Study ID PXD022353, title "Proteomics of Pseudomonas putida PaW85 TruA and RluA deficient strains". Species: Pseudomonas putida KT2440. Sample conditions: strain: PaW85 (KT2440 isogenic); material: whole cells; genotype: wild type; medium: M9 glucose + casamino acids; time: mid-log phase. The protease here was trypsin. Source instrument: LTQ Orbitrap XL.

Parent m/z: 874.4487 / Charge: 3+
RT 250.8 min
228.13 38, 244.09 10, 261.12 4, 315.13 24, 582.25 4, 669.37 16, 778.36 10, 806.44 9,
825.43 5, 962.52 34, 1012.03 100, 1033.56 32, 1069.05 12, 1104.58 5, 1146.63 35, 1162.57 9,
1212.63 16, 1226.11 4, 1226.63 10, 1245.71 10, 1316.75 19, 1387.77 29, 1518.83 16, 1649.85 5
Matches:
#1 VAGADANPYLMMAAVLAGVHHGLTNK - very high
Calculated monoisotopic mass: 2620.3254 Da
Intensity explained: 90%
Bonds covered: 15 of 25
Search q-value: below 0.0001
Protein's organism: Pseudomonas putida
Neutral mass: 2620.324 Da
Explained peaks:
ion	m/z
b3+	228.13
GAD internal	244.09
PY internal	261.12
AGAD internal	315.13
b7-NH3+	582.25
y6+	669.37
y7+	806.44
y16++	825.43
y9+	962.52
y19++	1012.03
y10+	1033.56
y20++	1069.05
y21++	1104.58
y11+	1146.63
y24++	1226.11
y12+	1245.71
y13+	1316.75
y14+	1387.77
y15+	1518.83
y16+	1649.85